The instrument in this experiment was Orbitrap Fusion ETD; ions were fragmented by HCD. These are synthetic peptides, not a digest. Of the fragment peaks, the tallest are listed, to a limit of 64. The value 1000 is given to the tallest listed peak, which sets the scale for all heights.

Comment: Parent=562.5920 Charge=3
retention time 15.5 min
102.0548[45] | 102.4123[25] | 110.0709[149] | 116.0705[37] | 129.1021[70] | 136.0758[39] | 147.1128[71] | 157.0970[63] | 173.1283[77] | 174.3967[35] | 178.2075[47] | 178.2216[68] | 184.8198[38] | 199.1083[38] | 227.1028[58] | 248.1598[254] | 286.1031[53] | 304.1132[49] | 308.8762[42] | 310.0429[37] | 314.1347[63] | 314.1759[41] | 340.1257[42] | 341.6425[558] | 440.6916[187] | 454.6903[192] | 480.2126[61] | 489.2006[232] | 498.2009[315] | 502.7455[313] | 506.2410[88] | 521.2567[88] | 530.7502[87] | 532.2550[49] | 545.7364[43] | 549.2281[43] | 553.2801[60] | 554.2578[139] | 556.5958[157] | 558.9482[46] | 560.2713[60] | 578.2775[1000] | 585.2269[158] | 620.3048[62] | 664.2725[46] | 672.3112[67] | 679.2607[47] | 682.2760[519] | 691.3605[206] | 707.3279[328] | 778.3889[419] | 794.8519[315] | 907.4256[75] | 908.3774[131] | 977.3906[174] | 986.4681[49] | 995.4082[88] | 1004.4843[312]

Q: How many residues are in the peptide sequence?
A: The peptide is 17 residues long.

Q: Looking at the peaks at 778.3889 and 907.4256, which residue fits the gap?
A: Peak-to-peak difference 129.0367; matches glutamate (E), residue mass 129.0426.

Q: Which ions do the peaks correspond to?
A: 147.1128 -> y1+ +K, 248.1598 -> y2+ +T, 521.2567 -> y5+ +GTD, 578.2775 -> y6+ +G, 691.3605 -> y7+ +L, 778.3889 -> y8+ +S, 907.4256 -> y9+ +E, 1004.4843 -> y10+ +P, 502.7455 -> y10++, 560.2713 -> y11++ +D, 672.3112 -> y13++ +HS, 794.8519 -> y16++ +SSA, 480.2126 -> b5+, 682.2760 -> b7+ +SD, 341.6425 -> b7++, 908.3774 -> b9+ +PE, 454.6903 -> b9++, 995.4082 -> b10+ +S, 498.2009 -> b10++, 129.1021 -> y1-H2O+, 116.0705 -> y2-NH3++, 986.4681 -> y10-H2O+, 549.2281 -> b6-H2O+, 664.2725 -> b7-H2O+, 977.3906 -> b10-H2O+, 489.2006 -> b10-H2O++, 545.7364 -> b11-H2O++, 157.0970 -> a2+, 556.5958 -> p-H2O+++, 199.1083 -> int(PE-CO), 227.1028 -> int(PE), 314.1347 -> int(PES), 340.1257 -> int(HSD), 102.0548 -> immonium E, 110.0709 -> immonium H

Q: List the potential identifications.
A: {"PSSAHSDPESLGGTDTK": "99%"}

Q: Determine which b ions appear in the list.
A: b5, b7, b9 and b10.

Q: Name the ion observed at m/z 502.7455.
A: At m/z 502.7455: y10++, corresponding to the last 10 residues (PESLGGTDTK), charge 2+.